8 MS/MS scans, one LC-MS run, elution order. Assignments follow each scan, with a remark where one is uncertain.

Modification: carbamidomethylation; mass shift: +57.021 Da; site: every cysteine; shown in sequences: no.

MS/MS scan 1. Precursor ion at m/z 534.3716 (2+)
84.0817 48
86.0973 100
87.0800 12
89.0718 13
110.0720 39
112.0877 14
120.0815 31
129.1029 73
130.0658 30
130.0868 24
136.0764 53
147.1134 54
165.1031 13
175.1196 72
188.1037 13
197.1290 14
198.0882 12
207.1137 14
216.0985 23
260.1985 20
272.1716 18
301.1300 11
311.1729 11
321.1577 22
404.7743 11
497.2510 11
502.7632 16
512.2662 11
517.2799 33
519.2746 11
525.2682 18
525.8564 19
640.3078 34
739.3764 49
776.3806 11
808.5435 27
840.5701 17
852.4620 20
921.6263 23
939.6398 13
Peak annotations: y1 = 147.1134; y2 = 260.1985; y7 = 840.5701; y8 = 939.6398; b7 = 808.5435; b7^2 = 404.7743; b8 = 921.6263; y1-H2O = 129.1029; y1-NH3 = 130.0868; parent-NH3^2 = 525.8564; immonium K-NH3 = 84.0817; immonium L/I = 86.0973; immonium R-NH3 = 112.0877
Peptide call: KVTRPLLLK, high, 98%
Monoisotopic mass: 1066.7226 Da | Cleavages seen: 4 of 8 | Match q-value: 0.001 | From protein: Copine-7 (CPNE7, Q9UBL6) | Position in protein: 200-208 | Organism: Homo sapiens | Neutral mass: 1066.729 Da

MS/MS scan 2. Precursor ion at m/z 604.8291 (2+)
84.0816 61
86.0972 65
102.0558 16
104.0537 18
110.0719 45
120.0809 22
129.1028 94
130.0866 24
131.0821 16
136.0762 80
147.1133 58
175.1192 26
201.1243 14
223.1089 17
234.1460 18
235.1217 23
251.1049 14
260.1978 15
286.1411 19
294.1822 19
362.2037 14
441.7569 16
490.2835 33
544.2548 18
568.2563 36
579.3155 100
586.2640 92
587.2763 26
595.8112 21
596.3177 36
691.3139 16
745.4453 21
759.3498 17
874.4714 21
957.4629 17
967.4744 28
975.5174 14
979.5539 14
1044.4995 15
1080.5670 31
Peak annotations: y1 = 147.1133; y2 = 234.1460; y8 = 967.4744; y9 = 1080.5670; b8 = 975.5174; y1-H2O = 129.1028; y1-NH3 = 130.0866; parent-NH3^2 = 596.3177; immonium K-NH3 = 84.0816; immonium L/I = 86.0972; immonium F = 120.0809
Peptide call: KLDDKDLFSK, fairly high, 90%
Monoisotopic mass: 1207.6449 Da | Cleavages seen: 4 of 9 | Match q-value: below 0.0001 | From protein: Copine-7 (CPNE7, Q9UBL6) | Position in protein: 240-249 | Organism: Homo sapiens | Neutral mass: 1207.644 Da

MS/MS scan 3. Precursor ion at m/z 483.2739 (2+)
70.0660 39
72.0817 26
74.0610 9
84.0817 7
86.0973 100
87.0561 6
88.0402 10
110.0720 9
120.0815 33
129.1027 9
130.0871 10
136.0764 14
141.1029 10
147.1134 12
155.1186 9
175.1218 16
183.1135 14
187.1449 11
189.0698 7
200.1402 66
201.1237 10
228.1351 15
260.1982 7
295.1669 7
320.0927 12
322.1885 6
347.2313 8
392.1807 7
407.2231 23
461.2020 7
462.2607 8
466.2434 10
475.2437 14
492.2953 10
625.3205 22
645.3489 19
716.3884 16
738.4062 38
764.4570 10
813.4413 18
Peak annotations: y1 = 147.1134; y2 = 260.1982; y3 = 347.2313; y4 = 462.2607; y5 = 625.3205; y6 = 738.4062; b2 = 228.1351; y1-H2O = 129.1027; y1-NH3 = 130.0871; a1 = 87.0561; a2 = 200.1402; SI-H2O internal = 183.1135; SI internal = 201.1237; IYD internal = 392.1807; immonium K-NH3 = 84.0817; immonium L/I = 86.0973; immonium D = 88.0402; immonium Y = 136.0764
Peptide call: NIIYDSIK, high, 99%
Monoisotopic mass: 964.5229 Da | Cleavages seen: 6 of 7 | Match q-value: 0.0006 | From protein: Ethanolamine kinase 2 (ETNK2, Q9NVF9) | Position in protein: 254-261 | Organism: Homo sapiens | Neutral mass: 964.533 Da
Apparently also in the isolation window: GDM(ox)VTLPAGIYHR, charge 3, m/z 482.58; its peaks: b3 = 320.0927; y3 = 475.2437; y5 = 645.3489; y6 = 716.3884; y7 = 813.4413

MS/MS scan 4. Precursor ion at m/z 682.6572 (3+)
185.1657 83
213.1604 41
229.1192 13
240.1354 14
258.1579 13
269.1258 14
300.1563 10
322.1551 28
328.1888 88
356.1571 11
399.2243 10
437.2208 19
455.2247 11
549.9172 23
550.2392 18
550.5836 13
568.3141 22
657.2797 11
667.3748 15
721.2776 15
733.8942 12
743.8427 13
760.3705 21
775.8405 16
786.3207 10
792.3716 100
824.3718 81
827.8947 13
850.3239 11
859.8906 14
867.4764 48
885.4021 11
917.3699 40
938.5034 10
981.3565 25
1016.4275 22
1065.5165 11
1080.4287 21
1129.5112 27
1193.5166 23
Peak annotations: y2 = 322.1551; y5 = 721.2776; y6 = 850.3239; y7 = 981.3565; y8 = 1080.4287; y9 = 1193.5166; y14^2 = 775.8405; y15^2 = 824.3718; y16^2 = 859.8906; b2 = 213.1604; b3 = 328.1888; b4 = 399.2243; y2-CH4SO = 258.1579; y5-CH4SO = 657.2797; y6-CH4SO = 786.3207; y8-CH4SO = 1016.4275; y9-CH4SO = 1129.5112; y14-CH4SO^2 = 743.8427; y15-CH4SO^2 = 792.3716; y16-CH4SO^2 = 827.8947; a2 = 185.1657; LD internal = 229.1192; PGGG internal = 269.1258; LDA internal = 300.1563; PGGGS internal = 356.1571; PGGGSV internal = 455.2247
Peptide call: VLDAPGGGSVLVMEHM(ox)DM(ox)R, high, 99%
Monoisotopic mass: 2044.9380 Da | Cleavages seen: 10 of 18 | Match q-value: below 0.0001 | From protein: Ketosamine-3-kinase (FN3KRP, Q9HA64) | Position in protein: 76-94 | Organism: Homo sapiens | Neutral mass: 2044.950 Da

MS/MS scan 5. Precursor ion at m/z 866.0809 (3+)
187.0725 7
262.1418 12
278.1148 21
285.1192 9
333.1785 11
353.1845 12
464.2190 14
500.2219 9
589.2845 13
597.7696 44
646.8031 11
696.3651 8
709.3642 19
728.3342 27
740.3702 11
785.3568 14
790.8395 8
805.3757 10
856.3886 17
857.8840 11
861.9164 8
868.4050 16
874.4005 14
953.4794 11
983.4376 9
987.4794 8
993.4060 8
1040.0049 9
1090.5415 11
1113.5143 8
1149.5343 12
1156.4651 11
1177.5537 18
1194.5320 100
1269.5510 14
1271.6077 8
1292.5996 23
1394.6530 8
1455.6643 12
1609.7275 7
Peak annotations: y5 = 696.3651; y7 = 868.4050; y8 = 983.4376; y10 = 1194.5320; y10^2 = 597.7696; y12 = 1394.6530; y14 = 1609.7275; y14^2 = 805.3757; y15^2 = 861.9164; y18^2 = 1040.0049; y19^2 = 1113.5143; b2 = 187.0725; b8 = 874.4005; b9 = 987.4794; b4-H2O = 353.1845; b5-H2O = 500.2219; b8-H2O = 856.3886; b12-H2O = 1271.6077
Peptide call: EGIAM(ox)DQLLSQSLPNDGDEKYEK, fairly high, 90%
Monoisotopic mass: 2595.2010 Da | Cleavages seen: 10 of 22 | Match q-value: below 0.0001 | From protein: Programmed cell death protein 2-like (PDCD2L, Q9BRP1) | Position in protein: 218-240 | Organism: Homo sapiens | Neutral mass: 2595.221 Da

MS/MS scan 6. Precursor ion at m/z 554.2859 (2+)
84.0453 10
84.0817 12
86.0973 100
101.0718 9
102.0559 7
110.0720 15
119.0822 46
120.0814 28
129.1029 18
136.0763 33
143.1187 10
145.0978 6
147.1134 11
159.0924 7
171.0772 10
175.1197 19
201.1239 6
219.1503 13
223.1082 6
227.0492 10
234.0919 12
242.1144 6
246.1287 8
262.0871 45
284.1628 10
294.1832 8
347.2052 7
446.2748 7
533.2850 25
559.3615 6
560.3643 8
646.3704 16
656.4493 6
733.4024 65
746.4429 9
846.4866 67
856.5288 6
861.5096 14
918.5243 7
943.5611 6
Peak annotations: y1 = 175.1197; y3 = 347.2052; y4 = 533.2850; y5 = 646.3704; y6 = 733.4024; y7 = 846.4866; b2 = 262.0871; a2 = 234.0919; LS internal = 201.1239; immonium L/I = 86.0973; immonium W = 159.0924
Peptide call: TCLSLWTAR, high, 99%
Monoisotopic mass: 1106.5543 Da | Cleavages seen: 6 of 8 | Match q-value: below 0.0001 | From protein: Fucose-1-phosphate guanylyltransferase (FPGT, O14772) | Position in protein: 531-539 | Organism: Homo sapiens | Neutral mass: 1106.557 Da

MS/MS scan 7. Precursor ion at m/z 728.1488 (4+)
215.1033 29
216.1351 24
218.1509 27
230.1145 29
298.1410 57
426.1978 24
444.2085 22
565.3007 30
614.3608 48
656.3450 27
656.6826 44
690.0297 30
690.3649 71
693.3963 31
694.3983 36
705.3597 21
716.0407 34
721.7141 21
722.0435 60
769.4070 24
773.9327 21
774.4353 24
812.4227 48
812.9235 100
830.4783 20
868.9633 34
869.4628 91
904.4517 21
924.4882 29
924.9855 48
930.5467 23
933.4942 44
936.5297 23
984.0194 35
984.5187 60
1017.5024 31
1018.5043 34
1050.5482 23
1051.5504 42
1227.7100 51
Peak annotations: y9 = 930.5467; y12 = 1227.7100; y12^2 = 614.3608; y15^2 = 773.9327; y16^2 = 830.4783; b2 = 216.1351; b18-H2O^2 = 924.9855; y15^2 isotope = 774.4353
Peptide call: SKPSDLASTYTVLATFPSISAAQNALKK, low, 60%
Neutral mass: 2908.566 Da

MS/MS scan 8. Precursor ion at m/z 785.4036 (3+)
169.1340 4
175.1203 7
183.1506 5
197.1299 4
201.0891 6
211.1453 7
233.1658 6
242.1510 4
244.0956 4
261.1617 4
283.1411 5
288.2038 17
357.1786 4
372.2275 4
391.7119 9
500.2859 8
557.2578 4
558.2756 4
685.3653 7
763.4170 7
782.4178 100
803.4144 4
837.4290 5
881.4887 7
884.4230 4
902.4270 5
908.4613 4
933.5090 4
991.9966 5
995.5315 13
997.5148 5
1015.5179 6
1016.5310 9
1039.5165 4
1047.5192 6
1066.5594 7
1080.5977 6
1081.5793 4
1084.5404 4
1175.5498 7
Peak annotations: y1 = 175.1203; y2 = 288.2038; y4 = 500.2859; y6 = 685.3653; y7 = 782.4178; y7^2 = 391.7119; y8 = 881.4887; y9 = 995.5315; y10 = 1066.5594; b2 = 201.0891; b5 = 557.2578; b8 = 902.4270; b9 = 1015.5179; b10 = 1175.5498; b8-H2O = 884.4230; b9-H2O = 997.5148; VP-CO internal = 169.1340; VP internal = 197.1299; LQ internal = 242.1510; QD internal = 244.0956; PGQ internal = 283.1411; LQD internal = 357.1786
Peptide call: EALQDPFTLCLANVPGQPDLR, high, 99%
Monoisotopic mass: 2353.1736 Da | Cleavages seen: 13 of 20 | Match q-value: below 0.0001 | From protein: Protein KHNYN (KHNYN, O15037) | Position in protein: 418-438 | Organism: Homo sapiens | Neutral mass: 2353.189 Da

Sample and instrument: Derived from Homo sapiens. Experimental condition: strain: HEK293T; material: cells; genotype: overexpression of Flag-tagged human RIPK1; treatment: anti-Flag pull-down of Flag-RIPK1; extract: anti-Flag immunoprecipitate, in-gel tryptic digest. The protease used was trypsin. Fragment spectra were generated by HCD and measured on Orbitrap Fusion.